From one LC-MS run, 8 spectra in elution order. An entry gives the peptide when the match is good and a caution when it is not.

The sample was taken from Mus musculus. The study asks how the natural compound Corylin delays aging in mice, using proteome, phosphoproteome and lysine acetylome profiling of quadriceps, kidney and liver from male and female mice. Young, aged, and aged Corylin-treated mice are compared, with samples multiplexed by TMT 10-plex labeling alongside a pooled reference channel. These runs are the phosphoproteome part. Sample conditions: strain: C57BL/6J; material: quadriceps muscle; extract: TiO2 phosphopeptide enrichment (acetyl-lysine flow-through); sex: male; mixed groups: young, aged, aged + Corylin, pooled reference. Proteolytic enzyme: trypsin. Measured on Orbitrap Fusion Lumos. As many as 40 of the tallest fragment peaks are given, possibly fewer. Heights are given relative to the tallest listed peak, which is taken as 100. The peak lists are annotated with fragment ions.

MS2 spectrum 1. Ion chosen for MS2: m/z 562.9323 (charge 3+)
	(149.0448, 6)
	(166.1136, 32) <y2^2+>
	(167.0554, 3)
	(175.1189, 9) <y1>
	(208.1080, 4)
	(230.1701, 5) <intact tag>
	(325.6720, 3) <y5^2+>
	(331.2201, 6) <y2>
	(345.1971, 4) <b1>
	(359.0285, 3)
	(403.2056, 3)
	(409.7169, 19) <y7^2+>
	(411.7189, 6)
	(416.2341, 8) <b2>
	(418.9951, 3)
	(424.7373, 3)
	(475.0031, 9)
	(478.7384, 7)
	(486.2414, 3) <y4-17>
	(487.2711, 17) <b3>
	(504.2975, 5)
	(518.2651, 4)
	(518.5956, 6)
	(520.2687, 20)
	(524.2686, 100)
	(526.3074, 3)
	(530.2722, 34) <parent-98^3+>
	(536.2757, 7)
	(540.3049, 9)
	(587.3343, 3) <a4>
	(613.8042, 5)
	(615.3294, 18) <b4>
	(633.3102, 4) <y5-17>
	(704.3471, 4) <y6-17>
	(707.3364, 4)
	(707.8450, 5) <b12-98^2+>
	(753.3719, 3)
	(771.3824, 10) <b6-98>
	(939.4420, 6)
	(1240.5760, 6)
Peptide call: (tmt)-DAAQSS(ph)PAFGDRR - 90%; else (tmt)-DAAQS(ph)SPAFGDRR - 10%
Share of listed intensity explained: 45%
Bond coverage: 8 of 12
Taxon: Mus musculus
Residues the ladder does not order: S5-S6, P7-A8, F9-D11

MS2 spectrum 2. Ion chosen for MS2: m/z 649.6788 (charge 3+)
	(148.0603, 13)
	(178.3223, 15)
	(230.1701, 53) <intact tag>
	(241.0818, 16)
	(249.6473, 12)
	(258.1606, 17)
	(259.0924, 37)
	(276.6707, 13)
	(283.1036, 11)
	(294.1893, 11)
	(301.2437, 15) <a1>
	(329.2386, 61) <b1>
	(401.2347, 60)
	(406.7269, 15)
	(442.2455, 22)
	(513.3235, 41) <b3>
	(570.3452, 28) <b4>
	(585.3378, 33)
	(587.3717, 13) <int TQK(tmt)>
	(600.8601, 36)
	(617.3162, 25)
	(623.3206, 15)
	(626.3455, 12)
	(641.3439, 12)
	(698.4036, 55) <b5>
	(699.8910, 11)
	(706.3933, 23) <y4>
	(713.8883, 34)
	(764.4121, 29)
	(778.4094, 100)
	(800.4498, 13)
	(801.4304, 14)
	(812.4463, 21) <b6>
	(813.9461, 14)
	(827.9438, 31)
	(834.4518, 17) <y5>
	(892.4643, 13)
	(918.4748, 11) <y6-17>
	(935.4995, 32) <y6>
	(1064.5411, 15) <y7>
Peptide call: (tmt)-VPSGQNAETQK(tmt)TDN - 99%
Share of listed intensity explained: 38%
Bond coverage: 9 of 13
Taxon: Mus musculus
Residues the ladder does not order: P2-S3, K11-N14

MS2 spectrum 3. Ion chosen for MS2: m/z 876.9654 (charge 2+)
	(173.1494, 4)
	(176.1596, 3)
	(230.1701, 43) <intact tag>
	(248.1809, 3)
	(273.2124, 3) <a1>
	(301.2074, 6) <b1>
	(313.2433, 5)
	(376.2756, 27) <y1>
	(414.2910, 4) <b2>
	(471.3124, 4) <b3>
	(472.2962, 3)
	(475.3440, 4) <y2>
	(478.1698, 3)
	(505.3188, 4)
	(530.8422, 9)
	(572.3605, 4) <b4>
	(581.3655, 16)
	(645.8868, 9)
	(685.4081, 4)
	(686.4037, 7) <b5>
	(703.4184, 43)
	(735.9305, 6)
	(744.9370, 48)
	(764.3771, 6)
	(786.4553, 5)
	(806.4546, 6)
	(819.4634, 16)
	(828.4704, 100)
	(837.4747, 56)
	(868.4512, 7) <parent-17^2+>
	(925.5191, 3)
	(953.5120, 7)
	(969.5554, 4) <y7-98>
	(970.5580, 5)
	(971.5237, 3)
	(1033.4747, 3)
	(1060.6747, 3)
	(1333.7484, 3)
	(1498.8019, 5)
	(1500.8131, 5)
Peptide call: (tmt)-ALGTNPT(ph)NAEVK(tmt) - 90%
Share of listed intensity explained: 23%
Bond coverage: 7 of 11
Taxon: Mus musculus
Residues the ladder does not order: P6-E10

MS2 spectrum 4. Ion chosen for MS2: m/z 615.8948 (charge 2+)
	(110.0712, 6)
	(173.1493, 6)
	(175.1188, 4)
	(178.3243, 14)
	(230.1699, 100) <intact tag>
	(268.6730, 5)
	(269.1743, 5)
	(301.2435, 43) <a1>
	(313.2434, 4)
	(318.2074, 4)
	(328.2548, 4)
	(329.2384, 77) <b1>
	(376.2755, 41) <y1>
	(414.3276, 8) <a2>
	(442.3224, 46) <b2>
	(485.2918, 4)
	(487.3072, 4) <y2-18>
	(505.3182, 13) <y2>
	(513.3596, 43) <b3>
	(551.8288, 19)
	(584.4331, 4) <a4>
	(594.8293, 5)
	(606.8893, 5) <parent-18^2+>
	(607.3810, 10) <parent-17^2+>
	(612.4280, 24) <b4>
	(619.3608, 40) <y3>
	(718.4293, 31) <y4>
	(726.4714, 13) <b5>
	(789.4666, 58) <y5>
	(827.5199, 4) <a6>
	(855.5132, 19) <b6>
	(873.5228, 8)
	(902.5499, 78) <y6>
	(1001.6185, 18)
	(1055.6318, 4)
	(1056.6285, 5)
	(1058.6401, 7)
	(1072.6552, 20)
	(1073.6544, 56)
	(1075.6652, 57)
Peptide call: (tmt)-VIAVNEK(tmt) - 99%
Share of listed intensity explained: 72%
Bond coverage: 6 of 6
Residues the ladder does not order: none

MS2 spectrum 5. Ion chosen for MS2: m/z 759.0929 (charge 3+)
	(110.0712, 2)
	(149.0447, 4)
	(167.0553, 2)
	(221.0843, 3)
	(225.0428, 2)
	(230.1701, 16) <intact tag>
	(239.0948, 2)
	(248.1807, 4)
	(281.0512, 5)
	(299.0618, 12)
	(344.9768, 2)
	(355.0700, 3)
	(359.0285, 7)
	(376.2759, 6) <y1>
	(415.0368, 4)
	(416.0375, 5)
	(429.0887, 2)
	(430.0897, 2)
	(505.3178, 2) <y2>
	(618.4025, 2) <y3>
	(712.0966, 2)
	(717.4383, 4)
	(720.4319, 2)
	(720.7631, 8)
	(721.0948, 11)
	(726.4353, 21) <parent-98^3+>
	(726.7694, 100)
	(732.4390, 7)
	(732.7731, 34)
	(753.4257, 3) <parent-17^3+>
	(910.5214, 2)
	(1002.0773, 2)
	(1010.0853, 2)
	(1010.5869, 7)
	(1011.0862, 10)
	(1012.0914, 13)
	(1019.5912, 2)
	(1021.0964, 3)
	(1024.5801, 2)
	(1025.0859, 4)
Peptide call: (tmt)-AEFAERT(ph)VSK(tmt)LEK(tmt) - 25%; else (tmt)-AEFAERS(ph)VTK(tmt)LEK(tmt) - 25%; else (tmt)-AEFAERSVT(ph)K(tmt)LEK(tmt) - 10%

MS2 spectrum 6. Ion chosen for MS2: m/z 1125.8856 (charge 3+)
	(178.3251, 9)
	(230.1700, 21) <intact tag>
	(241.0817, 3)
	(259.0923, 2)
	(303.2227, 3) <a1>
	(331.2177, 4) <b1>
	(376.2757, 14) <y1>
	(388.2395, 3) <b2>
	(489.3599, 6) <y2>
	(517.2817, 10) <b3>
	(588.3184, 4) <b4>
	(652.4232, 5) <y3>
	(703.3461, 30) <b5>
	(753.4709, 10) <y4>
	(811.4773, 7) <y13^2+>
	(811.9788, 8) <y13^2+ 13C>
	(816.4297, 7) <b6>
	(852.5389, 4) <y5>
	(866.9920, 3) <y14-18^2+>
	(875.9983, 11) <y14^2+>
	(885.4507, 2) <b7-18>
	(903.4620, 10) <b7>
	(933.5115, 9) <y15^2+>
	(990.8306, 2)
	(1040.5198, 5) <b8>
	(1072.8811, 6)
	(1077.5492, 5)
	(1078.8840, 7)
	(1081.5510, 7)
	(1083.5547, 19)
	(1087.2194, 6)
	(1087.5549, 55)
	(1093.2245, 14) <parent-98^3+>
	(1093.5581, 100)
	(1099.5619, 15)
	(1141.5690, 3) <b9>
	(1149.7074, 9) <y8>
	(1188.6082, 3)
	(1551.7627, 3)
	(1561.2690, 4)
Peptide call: (tmt)-TGEADLSHTS(ph)SDDESRAGTPSLVTYLK(tmt) - 50%; else (tmt)-TGEADLSHTSS(ph)DDESRAGTPSLVTYLK(tmt) - 40%; else (tmt)-TGEADLSHTSSDDESRAGT(ph)PSLVTYLK(tmt) - 5%
Taxon: Mus musculus

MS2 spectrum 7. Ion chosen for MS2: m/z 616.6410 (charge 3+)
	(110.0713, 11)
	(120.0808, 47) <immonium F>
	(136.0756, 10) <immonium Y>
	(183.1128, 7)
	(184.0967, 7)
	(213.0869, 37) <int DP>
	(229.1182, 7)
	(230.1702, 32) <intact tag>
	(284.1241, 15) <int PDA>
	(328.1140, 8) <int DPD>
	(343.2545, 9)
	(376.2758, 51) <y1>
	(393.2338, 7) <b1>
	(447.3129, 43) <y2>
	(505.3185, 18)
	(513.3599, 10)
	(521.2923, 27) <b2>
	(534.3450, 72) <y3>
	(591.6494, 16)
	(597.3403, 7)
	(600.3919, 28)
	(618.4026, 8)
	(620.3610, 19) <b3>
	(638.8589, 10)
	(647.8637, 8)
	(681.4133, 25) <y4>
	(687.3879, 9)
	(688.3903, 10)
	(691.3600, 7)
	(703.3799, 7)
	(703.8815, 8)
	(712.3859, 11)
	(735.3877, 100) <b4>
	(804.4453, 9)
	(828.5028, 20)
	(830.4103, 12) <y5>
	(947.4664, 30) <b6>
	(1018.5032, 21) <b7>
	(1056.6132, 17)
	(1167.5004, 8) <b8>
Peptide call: (tmt)-YQVDPDAC(mmts)FSAK(tmt) - 99%
Share of listed intensity explained: 70%
Bond coverage: 10 of 11
Taxon: Mus musculus
Residues the ladder does not order: P5-D6

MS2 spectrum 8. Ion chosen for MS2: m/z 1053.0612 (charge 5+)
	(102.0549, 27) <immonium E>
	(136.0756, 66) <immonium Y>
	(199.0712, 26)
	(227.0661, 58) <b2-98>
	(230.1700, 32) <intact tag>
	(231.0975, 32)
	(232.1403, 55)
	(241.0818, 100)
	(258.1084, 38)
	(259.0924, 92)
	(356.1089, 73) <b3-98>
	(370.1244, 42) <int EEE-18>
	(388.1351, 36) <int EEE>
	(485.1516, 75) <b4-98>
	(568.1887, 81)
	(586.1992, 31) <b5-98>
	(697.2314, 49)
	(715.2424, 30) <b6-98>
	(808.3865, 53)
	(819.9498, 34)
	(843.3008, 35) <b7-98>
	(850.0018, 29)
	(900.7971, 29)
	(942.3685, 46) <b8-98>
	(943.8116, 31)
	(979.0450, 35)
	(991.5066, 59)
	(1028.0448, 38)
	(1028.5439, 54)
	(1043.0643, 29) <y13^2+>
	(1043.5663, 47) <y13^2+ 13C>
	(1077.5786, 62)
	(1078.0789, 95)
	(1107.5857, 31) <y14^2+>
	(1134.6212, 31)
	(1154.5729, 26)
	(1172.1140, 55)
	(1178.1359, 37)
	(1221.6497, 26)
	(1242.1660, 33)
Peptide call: (ac)-S(ph)DEETEQVEEQYEEEEEAQEEEVQEEEEVQEEEK(tmt)PRPK(tmt) - 60%